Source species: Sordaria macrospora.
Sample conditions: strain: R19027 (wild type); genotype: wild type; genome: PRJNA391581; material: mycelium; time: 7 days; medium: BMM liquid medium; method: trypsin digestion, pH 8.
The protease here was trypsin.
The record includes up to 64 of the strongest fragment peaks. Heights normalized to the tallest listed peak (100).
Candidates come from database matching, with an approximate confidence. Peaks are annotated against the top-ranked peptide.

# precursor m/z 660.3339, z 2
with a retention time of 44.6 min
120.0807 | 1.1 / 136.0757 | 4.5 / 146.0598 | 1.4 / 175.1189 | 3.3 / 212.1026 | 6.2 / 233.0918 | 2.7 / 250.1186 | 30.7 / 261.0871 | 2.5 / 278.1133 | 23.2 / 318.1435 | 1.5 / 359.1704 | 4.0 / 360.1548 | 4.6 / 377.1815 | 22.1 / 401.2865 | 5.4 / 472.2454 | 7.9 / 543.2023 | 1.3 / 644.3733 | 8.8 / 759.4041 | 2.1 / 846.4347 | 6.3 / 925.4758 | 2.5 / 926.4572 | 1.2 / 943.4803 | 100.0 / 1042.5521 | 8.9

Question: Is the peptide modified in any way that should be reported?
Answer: No, none to report.

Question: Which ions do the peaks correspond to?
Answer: 136.0757 imm. Y, 175.1189 y1, 250.1186 a2, 261.0871 b2-NH3, 278.1133 b2, 359.1704 b3-H2O, 360.1548 b3-NH3, 377.1815 b3, 401.2865 y3, 472.2454 y8++, 543.2023 PSDQD internal, 644.3733 y5, 759.4041 y6, 846.4347 y7, 925.4758 y8-H2O, 926.4572 y8-NH3, 943.4803 y8, 1042.5521 y9

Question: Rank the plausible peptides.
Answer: NYVPSDQDLLR
How sure: secure
Alternative assignments: none

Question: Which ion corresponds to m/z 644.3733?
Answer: The identity of the m/z 644.3733 peak is y5: the last 5 residues (QDLLR), charge 1+.

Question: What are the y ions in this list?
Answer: y1, y3, y5, y6, y7, y8 and y9.